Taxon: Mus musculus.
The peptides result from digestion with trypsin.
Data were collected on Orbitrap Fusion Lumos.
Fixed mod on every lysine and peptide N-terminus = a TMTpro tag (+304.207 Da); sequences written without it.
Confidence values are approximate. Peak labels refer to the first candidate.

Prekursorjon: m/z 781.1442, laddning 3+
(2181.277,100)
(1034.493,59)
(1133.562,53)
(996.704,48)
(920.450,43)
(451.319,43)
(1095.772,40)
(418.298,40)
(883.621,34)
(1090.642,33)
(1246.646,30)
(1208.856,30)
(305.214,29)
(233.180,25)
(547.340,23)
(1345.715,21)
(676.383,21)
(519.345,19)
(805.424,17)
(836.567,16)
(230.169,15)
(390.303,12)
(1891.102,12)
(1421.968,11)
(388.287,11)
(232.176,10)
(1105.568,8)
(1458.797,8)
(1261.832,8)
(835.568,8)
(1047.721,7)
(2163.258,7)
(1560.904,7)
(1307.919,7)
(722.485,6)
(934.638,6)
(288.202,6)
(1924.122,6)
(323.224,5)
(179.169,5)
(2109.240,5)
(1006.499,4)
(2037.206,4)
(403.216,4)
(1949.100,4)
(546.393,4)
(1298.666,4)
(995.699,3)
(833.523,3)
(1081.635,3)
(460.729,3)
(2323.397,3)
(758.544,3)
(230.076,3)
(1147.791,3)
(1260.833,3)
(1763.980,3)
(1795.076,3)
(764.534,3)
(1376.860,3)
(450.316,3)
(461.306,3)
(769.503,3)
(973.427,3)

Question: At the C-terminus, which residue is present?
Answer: Lysine, symbol K.

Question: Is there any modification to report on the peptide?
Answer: No, there is none to report.

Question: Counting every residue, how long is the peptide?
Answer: A total of 12 residues.

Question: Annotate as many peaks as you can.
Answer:
| m/z | ion |
|---|---|
| 451.319 | y(1) +K |
| 883.621 | y(2) +K |
| 996.704 | y(3) +L |
| 1095.772 | y(4) +V |
| 1208.856 | y(5) +L |
| 1307.919 | y(6) +V |
| 1421.968 | y(7) +N |
| 833.523 | y(9)++ +ED |
| 1795.076 | y(10) +E |
| 1924.122 | y(11) +E |
| 418.298 | b(1) +L |
| 547.340 | b(2) +E |
| 676.383 | b(3) +E |
| 805.424 | b(4) +E |
| 920.450 | b(5) +D |
| 1034.493 | b(6) +N |
| 1133.562 | b(7) +V |
| 1246.646 | b(8) +L |
| 1345.715 | b(9) +V |
| 1458.797 | b(10) +L |
| 1891.102 | b(11) +K |
| 390.303 | a(1) |
| 519.345 | a(2) |
| 1006.499 | a(6) |
| 1105.568 | a(7) |
| 230.076 | int. DN |
| 546.393 | int. LK |
| 758.544 | int. LVLK |
| 305.214 | cleaved tag |

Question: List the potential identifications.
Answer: LEEEDNVLVLKK
Estimated confidence: confident